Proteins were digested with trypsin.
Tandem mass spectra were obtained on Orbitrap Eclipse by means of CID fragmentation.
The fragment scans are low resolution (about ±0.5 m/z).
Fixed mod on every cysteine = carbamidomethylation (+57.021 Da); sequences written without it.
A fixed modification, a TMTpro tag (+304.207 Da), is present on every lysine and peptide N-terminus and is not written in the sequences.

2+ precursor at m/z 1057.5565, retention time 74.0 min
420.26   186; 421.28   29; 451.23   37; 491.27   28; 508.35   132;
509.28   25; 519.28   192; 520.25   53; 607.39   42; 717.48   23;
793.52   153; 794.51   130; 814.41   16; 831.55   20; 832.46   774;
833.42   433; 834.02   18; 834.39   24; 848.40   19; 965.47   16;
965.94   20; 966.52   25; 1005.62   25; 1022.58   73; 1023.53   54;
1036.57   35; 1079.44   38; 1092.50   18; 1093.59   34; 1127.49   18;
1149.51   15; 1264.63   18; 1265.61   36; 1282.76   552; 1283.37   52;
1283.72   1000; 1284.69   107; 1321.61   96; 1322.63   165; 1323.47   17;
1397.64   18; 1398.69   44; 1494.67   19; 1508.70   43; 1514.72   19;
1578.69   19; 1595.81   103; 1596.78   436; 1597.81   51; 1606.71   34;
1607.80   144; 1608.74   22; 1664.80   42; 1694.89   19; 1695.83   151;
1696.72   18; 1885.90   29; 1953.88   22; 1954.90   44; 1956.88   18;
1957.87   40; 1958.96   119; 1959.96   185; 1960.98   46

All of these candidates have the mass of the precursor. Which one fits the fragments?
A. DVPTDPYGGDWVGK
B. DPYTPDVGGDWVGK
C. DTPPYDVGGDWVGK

Best fit: A
The matched b and y ions number 19 for A, 15 for B and 13 for C.

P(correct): 99%
Identified fragments: {"420.26": "b1", "421.28": "b1 13C", "451.23": "y1", "508.35": "y2", "509.28": "y2 13C", "519.28": "b2", "520.25": "b2 13C", "607.39": "y3", "717.48": "b4", "793.52": "y4", "814.41": "b5-H2O", "832.46": "b5", "833.42": "b5 13C", "965.47": "y6", "1005.62": "y7-NH3", "1022.58": "y7", "1023.53": "y7 13C", "1092.50": "b7", "1149.51": "b8", "1264.63": "y9-H2O", "1265.61": "y9-NH3", "1282.76": "y9", "1321.61": "b10", "1595.81": "y12", "1606.71": "b12"}